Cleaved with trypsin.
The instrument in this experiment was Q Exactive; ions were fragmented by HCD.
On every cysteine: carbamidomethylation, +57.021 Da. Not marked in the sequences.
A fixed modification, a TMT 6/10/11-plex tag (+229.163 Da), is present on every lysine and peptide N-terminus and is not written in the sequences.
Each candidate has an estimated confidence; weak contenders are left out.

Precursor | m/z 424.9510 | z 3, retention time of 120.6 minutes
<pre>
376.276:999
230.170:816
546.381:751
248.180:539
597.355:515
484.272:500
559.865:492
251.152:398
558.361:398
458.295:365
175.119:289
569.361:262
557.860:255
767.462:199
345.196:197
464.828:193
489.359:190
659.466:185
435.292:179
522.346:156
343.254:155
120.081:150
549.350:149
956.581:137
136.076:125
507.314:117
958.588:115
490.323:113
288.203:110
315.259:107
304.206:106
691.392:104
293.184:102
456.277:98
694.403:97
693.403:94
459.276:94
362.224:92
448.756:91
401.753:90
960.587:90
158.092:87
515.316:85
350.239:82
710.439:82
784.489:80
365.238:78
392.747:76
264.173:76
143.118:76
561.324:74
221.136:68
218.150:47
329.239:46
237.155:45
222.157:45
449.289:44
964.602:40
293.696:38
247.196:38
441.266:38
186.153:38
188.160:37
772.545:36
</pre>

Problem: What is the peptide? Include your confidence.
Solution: DRLLGIK 99%

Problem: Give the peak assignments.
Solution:
y1 +K 376.276
y2 +I 489.359
y3 +G 546.381
y4 +L 659.466
y5 +L 772.545
y6²⁺ +R 464.828
b1 +D 345.196
b2²⁺ +R 251.152
b5 +LLG 784.489
b5²⁺ 392.747
b6²⁺ +I 449.289
b2-NH3 484.272
b3-NH3 597.355
b4-NH3 710.439
b5-NH3 767.462
whole tag 230.170